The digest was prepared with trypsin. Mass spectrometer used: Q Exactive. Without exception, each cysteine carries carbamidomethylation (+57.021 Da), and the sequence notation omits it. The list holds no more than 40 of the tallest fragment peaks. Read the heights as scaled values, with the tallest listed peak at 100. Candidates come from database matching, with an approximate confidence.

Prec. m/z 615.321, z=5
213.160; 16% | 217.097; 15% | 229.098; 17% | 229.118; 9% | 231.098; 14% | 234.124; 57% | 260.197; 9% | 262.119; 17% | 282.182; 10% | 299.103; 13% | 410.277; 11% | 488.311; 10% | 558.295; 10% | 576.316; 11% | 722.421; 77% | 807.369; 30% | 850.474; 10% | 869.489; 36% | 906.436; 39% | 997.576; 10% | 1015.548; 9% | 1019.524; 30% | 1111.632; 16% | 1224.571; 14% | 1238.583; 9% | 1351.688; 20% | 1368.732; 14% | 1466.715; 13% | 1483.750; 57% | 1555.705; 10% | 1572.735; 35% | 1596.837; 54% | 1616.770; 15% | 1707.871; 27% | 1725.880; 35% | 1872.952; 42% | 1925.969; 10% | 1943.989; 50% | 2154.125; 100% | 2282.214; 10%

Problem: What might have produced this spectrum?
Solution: NFAETEVKPIAFELDQENKFPHEVIK 99%

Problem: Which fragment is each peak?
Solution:
213.16 → internal VI
229.12 → internal EV
231.10 → internal ET
234.12 → a2
260.20 → y2
262.12 → b2
282.18 → internal PIA
410.28 → internal KPIA
488.31 → y4
558.30 → internal PIAFE
576.32 → internal PHEVI
722.42 → y6
869.49 → y7
997.58 → y8
1111.63 → y9
1351.69 → y11-NH3
1368.73 → y11
1466.72 → y12-NH3
1483.75 → y12
1596.84 → y13
1707.87 → y14-H2O
1725.88 → y14
1872.95 → y15
1925.97 → y16-H2O
1943.99 → y16
2154.13 → y18
2282.21 → y19

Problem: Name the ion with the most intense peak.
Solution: The peak at m/z 2154.125 comes from y18, that is, the last 18 residues (PIAFELDQENKFPHEVIK), charge 1+.